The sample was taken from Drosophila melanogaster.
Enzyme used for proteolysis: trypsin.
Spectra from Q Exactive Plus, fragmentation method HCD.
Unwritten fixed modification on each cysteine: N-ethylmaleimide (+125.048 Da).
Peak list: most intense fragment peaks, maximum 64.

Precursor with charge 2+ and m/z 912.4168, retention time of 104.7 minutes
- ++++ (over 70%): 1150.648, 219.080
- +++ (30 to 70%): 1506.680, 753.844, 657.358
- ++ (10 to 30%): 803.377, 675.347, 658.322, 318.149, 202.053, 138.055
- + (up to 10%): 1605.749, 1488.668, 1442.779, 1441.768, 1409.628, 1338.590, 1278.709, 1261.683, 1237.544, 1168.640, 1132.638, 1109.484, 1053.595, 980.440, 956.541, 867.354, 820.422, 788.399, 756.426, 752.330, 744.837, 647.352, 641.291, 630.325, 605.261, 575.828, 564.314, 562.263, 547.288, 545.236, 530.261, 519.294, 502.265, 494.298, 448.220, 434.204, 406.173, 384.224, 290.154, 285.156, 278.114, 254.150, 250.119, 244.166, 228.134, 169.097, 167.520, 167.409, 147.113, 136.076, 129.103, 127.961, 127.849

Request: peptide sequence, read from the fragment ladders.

With a charge of 2+, the precursor at m/z 912.4168 amounts to 1822.819 Da as a neutral molecule.

From the C-terminus, the y series, with water plus one proton (19.018) as its origin:
y1 147.113: +128.095 = K
y? 605.261: +458.148 = a stretch of undetermined residues
y? 752.330: +147.069 = F
y? 867.354: +115.024 = D
y? 980.440: +113.086 = L/I
y? 1109.484: +129.044 = E
y? 1237.544: +128.060 = Q
y? 1338.590: +101.046 = T
y? 1409.628: +71.038 = A
y? 1506.680: +97.052 = P
y? 1605.749: +99.069 = V
Intact peptide (MH+) less the final y ion: 218.08 = possibly A + M(+15.99), or M + S

In the b series, reading runs from the N-terminus and begins at a proton (1.007):
b2 219.080: +218.073 = possibly A + M(+15.99), or M + S
b3 318.149: +99.069 = V

Sequence with mass gaps: (218.073 Da)VPATQELDF(458.148 Da)K. L = Leu or Ile.

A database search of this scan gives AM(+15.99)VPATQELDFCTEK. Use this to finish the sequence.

218.073 Da is AM(+15.99), whose residues add up to 218.073.
458.148 Da is C(+125.05)TE, whose residues add up to 458.147.
The whole peptide comes to 1822.812 Da, against 1822.819 measured.

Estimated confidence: near certain, 99%
Explained peaks: 129.103 [y1-H2O]; 147.113 [y1]; 169.097 [int. PA]; 219.080 [b2]; 254.150 [b3-CH4SO]; 290.154 [a3]; 318.149 [b3]; 605.261 [y4]; 744.837 [y12-H2O 2+]; 752.330 [y5]; 753.844 [y12 2+]; 803.377 [y13 2+]; 867.354 [y6]; 980.440 [y7]; 1109.484 [y8]; 1237.544 [y9]; 1338.590 [y10]; 1409.628 [y11]; 1488.668 [y12-H2O]; 1506.680 [y12]; 1605.749 [y13]